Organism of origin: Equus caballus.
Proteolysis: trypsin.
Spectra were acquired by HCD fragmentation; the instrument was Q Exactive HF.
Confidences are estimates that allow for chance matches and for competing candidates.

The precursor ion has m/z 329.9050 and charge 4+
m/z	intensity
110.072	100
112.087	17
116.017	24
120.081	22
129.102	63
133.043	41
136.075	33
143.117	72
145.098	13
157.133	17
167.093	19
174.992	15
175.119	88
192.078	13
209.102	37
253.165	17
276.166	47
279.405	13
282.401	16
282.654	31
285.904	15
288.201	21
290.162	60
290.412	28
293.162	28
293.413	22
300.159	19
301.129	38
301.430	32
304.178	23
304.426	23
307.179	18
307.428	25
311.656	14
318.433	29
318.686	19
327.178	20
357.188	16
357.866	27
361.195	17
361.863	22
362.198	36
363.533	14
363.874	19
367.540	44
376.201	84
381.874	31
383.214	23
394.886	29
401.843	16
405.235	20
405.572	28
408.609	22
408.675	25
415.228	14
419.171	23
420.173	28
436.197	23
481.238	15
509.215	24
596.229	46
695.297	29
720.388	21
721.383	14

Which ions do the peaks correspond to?
110.072 immonium H, 175.119 y_1, 276.166 y_2, 596.229 y_4, 133.043 immonium C(cam), 136.075 immonium Y, 695.297 y_5, 419.171 y_3-NH3, 304.178 b_3-H2O, 436.197 y_3, 112.087 immonium R-NH3, 157.133 a_2, 361.195 b_6 2+, 401.843 y_9 3+, 721.383 b_6, 311.656 b_5 2+

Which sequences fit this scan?
- LAHYHVC(cam)C(cam)TR	0.99